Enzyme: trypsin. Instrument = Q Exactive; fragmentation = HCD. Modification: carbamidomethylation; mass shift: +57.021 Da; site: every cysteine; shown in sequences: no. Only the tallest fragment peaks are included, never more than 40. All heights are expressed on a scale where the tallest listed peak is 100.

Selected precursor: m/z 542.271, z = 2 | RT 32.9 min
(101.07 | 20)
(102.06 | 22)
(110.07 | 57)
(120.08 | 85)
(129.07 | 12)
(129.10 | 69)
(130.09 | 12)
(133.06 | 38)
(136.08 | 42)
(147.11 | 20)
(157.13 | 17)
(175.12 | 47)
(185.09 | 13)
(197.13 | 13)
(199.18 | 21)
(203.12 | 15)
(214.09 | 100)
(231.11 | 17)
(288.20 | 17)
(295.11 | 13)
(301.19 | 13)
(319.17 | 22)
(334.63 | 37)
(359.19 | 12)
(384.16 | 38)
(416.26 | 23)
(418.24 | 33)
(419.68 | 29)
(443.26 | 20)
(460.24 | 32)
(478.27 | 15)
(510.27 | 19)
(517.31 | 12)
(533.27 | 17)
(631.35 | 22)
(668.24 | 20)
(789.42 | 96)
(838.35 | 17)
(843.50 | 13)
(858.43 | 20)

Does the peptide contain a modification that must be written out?
Yes, the peptide carries oxidation on M2.

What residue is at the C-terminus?
The residue is arginine (R).

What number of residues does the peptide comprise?
10 amino acid residues.

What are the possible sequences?
FM(ox)GTNVVSGR (99%)

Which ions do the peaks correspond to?
120.08	imm F
175.12	y1
231.11	b2-CH4SO
295.11	b2
319.17	y3
418.24	y4
510.27	prec-CH4SO(2+)
517.31	y5
533.27	prec-H2O(2+)
631.35	y6
789.42	y8